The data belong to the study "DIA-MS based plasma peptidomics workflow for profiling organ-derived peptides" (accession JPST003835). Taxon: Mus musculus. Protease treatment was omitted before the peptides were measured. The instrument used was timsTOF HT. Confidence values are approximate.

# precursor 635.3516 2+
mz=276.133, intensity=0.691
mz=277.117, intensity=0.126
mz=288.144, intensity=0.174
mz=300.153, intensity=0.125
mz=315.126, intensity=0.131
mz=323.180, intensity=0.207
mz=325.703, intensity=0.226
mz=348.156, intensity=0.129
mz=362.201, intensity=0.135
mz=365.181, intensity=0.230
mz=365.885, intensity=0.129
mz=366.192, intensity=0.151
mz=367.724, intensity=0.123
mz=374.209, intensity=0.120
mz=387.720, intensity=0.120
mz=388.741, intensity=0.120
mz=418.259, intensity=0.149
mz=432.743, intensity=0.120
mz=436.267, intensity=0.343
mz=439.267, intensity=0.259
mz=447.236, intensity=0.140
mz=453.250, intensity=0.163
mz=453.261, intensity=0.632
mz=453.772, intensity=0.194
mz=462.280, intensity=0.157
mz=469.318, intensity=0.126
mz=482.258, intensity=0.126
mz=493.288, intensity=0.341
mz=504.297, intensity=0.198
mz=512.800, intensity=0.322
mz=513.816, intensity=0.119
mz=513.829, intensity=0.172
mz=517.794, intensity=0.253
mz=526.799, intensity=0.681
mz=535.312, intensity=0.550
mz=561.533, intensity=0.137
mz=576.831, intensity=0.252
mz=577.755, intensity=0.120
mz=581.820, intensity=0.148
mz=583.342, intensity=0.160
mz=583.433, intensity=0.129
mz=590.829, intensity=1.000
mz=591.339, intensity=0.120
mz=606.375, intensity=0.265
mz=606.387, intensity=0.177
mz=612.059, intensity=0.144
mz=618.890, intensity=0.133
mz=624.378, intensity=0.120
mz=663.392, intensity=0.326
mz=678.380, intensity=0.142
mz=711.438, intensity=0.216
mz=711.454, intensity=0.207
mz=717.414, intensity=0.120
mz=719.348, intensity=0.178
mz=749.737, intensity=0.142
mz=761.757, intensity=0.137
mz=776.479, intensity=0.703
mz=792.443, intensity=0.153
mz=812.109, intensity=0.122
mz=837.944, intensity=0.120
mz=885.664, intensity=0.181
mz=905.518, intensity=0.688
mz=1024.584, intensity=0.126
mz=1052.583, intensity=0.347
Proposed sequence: GHKLGLGLEFQA
Confidence in the match: almost certain
Modifications: none | Explained intensity: 51% | Cleavages seen: 9 of 11 | Source protein: Non-selective voltage-gated ion channel VDAC1 (Vdac1, Q60932) | Residues: 285-296 | Species: Mus musculus | Measured neutral mass: 1268.689 Da
Peak annotations:
mz=276.133, intensity=0.691, ann=FQ internal
mz=277.117, intensity=0.126, ann=EF internal
mz=288.144, intensity=0.174, ann=unassigned
mz=300.153, intensity=0.125, ann=GLE internal
mz=315.126, intensity=0.131, ann=unassigned
mz=323.180, intensity=0.207, ann=b3
mz=325.703, intensity=0.226, ann=unassigned
mz=348.156, intensity=0.129, ann=y3-NH3
mz=362.201, intensity=0.135, ann=unassigned
mz=365.181, intensity=0.230, ann=y3
mz=365.885, intensity=0.129, ann=unassigned
mz=366.192, intensity=0.151, ann=unassigned
mz=367.724, intensity=0.123, ann=unassigned
mz=374.209, intensity=0.120, ann=unassigned
mz=387.720, intensity=0.120, ann=unassigned
mz=388.741, intensity=0.120, ann=b8 2+
mz=418.259, intensity=0.149, ann=b4-H2O
mz=432.743, intensity=0.120, ann=unassigned
mz=436.267, intensity=0.343, ann=b4
mz=439.267, intensity=0.259, ann=unassigned
mz=447.236, intensity=0.140, ann=unassigned
mz=453.250, intensity=0.163, ann=unassigned
mz=453.261, intensity=0.632, ann=b9 2+
mz=453.772, intensity=0.194, ann=unassigned
mz=462.280, intensity=0.157, ann=unassigned
mz=469.318, intensity=0.126, ann=unassigned
mz=482.258, intensity=0.126, ann=unassigned
mz=493.288, intensity=0.341, ann=b5
mz=504.297, intensity=0.198, ann=unassigned
mz=512.800, intensity=0.322, ann=unassigned
mz=513.816, intensity=0.119, ann=unassigned
mz=513.829, intensity=0.172, ann=unassigned
mz=517.794, intensity=0.253, ann=b10-H2O 2+
mz=526.799, intensity=0.681, ann=b10 2+
mz=535.312, intensity=0.550, ann=unassigned
mz=561.533, intensity=0.137, ann=unassigned
mz=576.831, intensity=0.252, ann=unassigned
mz=577.755, intensity=0.120, ann=unassigned
mz=581.820, intensity=0.148, ann=b11-H2O 2+
mz=583.342, intensity=0.160, ann=unassigned
mz=583.433, intensity=0.129, ann=unassigned
mz=590.829, intensity=1.000, ann=b11 2+
mz=591.339, intensity=0.120, ann=unassigned
mz=606.375, intensity=0.265, ann=b6
mz=606.387, intensity=0.177, ann=unassigned
mz=612.059, intensity=0.144, ann=unassigned
mz=618.890, intensity=0.133, ann=unassigned
mz=624.378, intensity=0.120, ann=unassigned
mz=663.392, intensity=0.326, ann=b7
mz=678.380, intensity=0.142, ann=unassigned
mz=711.438, intensity=0.216, ann=unassigned
mz=711.454, intensity=0.207, ann=unassigned
mz=717.414, intensity=0.120, ann=unassigned
mz=719.348, intensity=0.178, ann=unassigned
mz=749.737, intensity=0.142, ann=unassigned
mz=761.757, intensity=0.137, ann=unassigned
mz=776.479, intensity=0.703, ann=b8
mz=792.443, intensity=0.153, ann=unassigned
mz=812.109, intensity=0.122, ann=unassigned
mz=837.944, intensity=0.120, ann=unassigned
mz=885.664, intensity=0.181, ann=unassigned
mz=905.518, intensity=0.688, ann=b9
mz=1024.584, intensity=0.126, ann=unassigned
mz=1052.583, intensity=0.347, ann=b10